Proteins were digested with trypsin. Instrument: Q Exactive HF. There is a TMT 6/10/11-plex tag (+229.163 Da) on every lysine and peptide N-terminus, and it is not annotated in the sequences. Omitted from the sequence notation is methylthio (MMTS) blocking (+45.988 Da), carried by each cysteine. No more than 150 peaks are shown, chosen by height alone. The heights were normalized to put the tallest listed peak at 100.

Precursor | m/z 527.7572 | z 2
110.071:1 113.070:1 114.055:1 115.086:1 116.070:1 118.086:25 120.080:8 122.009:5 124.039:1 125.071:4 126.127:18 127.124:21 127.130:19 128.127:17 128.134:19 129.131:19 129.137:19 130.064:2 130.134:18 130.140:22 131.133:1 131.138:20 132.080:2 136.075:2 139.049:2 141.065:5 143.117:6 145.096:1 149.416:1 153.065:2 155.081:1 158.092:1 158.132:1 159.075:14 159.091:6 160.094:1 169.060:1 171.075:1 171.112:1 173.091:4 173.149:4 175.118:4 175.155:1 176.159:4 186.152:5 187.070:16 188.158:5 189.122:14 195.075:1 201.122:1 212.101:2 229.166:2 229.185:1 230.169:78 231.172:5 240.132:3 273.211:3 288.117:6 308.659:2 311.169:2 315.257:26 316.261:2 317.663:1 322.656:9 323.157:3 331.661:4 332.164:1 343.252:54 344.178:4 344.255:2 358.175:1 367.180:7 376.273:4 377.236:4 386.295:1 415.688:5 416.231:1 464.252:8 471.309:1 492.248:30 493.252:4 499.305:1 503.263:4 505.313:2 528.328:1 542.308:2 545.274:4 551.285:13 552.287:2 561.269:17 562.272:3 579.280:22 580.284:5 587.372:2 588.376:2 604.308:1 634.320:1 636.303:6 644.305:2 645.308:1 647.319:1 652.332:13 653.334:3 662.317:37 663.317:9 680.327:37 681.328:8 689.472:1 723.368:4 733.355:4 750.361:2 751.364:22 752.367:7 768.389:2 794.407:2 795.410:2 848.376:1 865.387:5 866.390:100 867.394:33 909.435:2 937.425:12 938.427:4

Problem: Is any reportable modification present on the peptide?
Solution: Modifications to report: none.

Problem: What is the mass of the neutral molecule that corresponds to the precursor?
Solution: 1053.500 Da. Working: subtract the proton mass 1.00728 from the m/z, then multiply by 2.

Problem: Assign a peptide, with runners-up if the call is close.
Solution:
#1 LCSTADAV: 99%

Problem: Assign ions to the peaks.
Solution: 118.086 y1, 126.127 tag reporter, 127.124 tag reporter, 127.130 tag reporter, 128.127 tag reporter, 128.134 tag reporter, 129.131 tag reporter, 129.137 tag reporter, 130.134 tag reporter, 130.140 tag reporter, 131.133 tag reporter, 131.138 tag reporter, 145.096 int(TA-CO), 155.081 int(TA-H2O), 159.075 int(AD-CO), 171.112 y2-H2O, 173.091 int(TA), 187.070 int(AD), 189.122 y2, 230.169 cleaved tag, 231.172 cleaved tag 13C, 288.117 int(TAD), 315.257 a1, 316.261 a1 13C, 343.252 b1, 344.255 b1 13C, 464.252 a2, 492.248 b2, 493.252 b2 13C, 551.285 a3, 552.287 a3 13C, 561.269 b3-H2O, 562.272 b3-H2O 13C, 579.280 b3, 580.284 b3 13C, 652.332 a4, 653.334 a4 13C, 662.317 b4-H2O, 663.317 b4-H2O 13C, 680.327 b4, 681.328 b4 13C, 723.368 a5, 733.355 b5-H2O, 751.364 b5, 752.367 b5 13C, 848.376 b6-H2O, 866.390 b6, 867.394 b6 13C, 909.435 a7, 937.425 b7, 938.427 b7 13C

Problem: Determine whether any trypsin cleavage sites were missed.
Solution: No site was missed.

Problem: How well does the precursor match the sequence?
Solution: -3.7 ppm, based on a calculated m/z of 527.7592.

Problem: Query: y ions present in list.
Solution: y1 and y2.

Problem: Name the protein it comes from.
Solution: Splicing regulatory glutamine/lysine-rich protein 1 (Srek1, Q9JKL7, Rattus norvegicus), residues 487 to 494.